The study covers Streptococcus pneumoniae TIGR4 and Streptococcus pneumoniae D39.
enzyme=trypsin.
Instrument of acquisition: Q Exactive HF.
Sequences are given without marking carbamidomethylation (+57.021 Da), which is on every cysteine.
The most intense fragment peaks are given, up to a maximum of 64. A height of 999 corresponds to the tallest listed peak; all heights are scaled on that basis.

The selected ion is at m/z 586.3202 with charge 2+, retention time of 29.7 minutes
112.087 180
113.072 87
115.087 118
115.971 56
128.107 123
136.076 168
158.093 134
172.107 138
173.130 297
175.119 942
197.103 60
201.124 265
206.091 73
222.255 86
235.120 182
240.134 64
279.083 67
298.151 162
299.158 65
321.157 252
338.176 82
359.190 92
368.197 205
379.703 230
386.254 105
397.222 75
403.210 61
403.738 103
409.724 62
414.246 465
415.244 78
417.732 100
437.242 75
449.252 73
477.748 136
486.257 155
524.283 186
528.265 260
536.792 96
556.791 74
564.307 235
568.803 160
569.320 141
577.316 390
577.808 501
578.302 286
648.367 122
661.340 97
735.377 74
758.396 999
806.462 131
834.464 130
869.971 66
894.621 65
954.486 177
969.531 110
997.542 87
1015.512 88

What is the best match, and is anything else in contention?
VTGRPHSVYR
Confidence: 0.99

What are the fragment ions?
758.396 -> y6+, 175.119 -> y1+, 577.808 -> prec-NH3++, 414.246 -> b4+, 577.316 -> prec-H2O++, 173.130 -> a2+, 201.124 -> b2+, 528.265 -> y9-NH3++, 321.157 -> y2-NH3+, 379.703 -> y6++, 368.197 -> b7++, 524.283 -> y4+, 235.120 -> int PH, 112.087 -> Imm-R-NH3, 954.486 -> y8-NH3+, 136.076 -> Imm-Y, 486.257 -> y8++, 477.748 -> y8-NH3++, 158.093 -> y1-NH3+, 806.462 -> a8+, 834.464 -> b8+, 648.367 -> b6+, 386.254 -> a4+, 417.732 -> b8++, 661.340 -> y5+, 536.792 -> y9++, 359.190 -> b7-H2O++, 338.176 -> y2+, 437.242 -> y3+, 397.222 -> b4-NH3+, 735.377 -> b7+, 240.134 -> b3-H2O+

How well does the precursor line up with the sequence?
m/z calculated: 586.3202. Resulting error: 0.0 ppm.

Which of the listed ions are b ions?
b2, b4, b6, b7 and b8.

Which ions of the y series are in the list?
y1, y2, y3, y4, y5, y6, y8 and y9.

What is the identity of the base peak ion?
mz=758.396; ion=y6+; description=the last 6 residues (PHSVYR), charge 1+